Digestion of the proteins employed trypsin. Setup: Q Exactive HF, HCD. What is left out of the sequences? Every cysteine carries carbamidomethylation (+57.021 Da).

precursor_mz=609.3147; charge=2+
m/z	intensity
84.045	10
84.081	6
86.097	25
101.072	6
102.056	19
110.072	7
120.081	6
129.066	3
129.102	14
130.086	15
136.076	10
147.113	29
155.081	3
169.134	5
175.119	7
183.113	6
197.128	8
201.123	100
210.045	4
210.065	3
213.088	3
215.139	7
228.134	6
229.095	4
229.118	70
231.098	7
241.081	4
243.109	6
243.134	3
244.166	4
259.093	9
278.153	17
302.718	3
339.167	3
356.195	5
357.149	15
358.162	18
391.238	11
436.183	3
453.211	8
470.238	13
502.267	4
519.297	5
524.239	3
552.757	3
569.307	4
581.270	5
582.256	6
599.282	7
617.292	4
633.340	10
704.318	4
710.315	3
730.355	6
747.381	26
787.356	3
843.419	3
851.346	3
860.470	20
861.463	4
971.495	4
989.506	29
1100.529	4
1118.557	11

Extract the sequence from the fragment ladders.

In neutral form, the 2+ precursor at m/z 609.3147 has a mass of 1216.615 Da.

y series from the C-terminal end, starting value H2O + H+ (19.018):
y1 147.113: +128.095 = K
y2 278.153: +131.040 = M
y3 391.238: +113.085 = L/I
y4 519.297: +128.059 = Q
y5 633.340: +114.043 = N
y6 747.381: +114.041 = N
y7 860.470: +113.089 = L/I
y8 989.506: +129.036 = E
y9 1118.557: +129.051 = E
From the final y ion to the whole peptide (MH+): 99.07 = V

b fragments, read from the N-terminus, starting with one proton (1.007):
b2 229.118: +228.111 = possibly D + L/I, or E + V, or M + P (order not shown)
b3 358.162: +129.044 = E

Match = VEELNNQLMK, mass (calc.) = 1216.612 Da. The masses do not tell L from I, so that choice is not read from the ladders.

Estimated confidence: confident
Peak annotations: 84.045: imm(E-H2O), 84.081: imm(K-NH3), 86.097: imm(L/I), 101.072: imm(Q), 102.056: imm(E), 129.102: y1-H2O+, 130.086: y1-NH3+, 147.113: y1+, 201.123: a2+, 215.139: int EL-CO, 228.134: int LN, 229.095: int NN, 229.118: b2+, 231.098: int EE-CO, 241.081: int EE-H2O, 243.109: int NQ, 243.134: int EL, 259.093: int EE, 278.153: y2+, 356.195: int NQL, 357.149: int NNQ, 358.162: b3+, 391.238: y3+, 470.238: int LNNQ, 502.267: y4-NH3+, 519.297: y4+, 633.340: y5+, 730.355: y6-NH3+, 747.381: y6+, 860.470: y7+, 971.495: y8-H2O+, 989.506: y8+, 1100.529: y9-H2O+, 1118.557: y9+